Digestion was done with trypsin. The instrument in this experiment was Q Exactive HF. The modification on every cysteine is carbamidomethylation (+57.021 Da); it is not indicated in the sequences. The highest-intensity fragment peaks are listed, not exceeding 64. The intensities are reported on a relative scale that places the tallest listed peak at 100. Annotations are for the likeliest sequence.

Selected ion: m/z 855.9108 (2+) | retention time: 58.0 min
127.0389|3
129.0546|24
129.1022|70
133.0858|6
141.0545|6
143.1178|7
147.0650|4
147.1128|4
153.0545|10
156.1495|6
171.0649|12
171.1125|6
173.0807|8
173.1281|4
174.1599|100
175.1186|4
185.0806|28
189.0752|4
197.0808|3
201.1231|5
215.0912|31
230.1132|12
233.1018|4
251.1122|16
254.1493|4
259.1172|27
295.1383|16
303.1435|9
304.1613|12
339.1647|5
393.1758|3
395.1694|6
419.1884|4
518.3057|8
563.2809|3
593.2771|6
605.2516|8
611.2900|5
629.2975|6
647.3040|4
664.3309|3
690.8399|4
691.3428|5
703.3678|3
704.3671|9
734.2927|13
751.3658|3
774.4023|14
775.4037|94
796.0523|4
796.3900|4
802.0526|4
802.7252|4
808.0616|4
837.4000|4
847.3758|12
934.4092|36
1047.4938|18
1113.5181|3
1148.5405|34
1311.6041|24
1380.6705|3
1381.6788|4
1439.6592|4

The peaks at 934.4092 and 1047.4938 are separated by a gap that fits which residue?
They sit 113.0846 apart, and that matches leucine or isoleucine (L/I) (residue mass 113.0841).

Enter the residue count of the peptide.
Its length is 15 residues.

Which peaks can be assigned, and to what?
175.1186 (y1), 304.1613 (y2), 419.1884 (y3), 605.2516 (y5), 734.2927 (y6), 847.3758 (y7), 934.4092 (y8), 1047.4938 (y9), 1148.5405 (y10), 1311.6041 (y11), 1439.6592 (y12), 171.1125 (b2), 563.2809 (b5), 664.3309 (b6), 254.1493 (b3-18), 647.3040 (b6-17), 143.1178 (a2), 393.1758 (int(TQY))

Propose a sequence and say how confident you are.
GITQYTLSIEADDER, probability 99%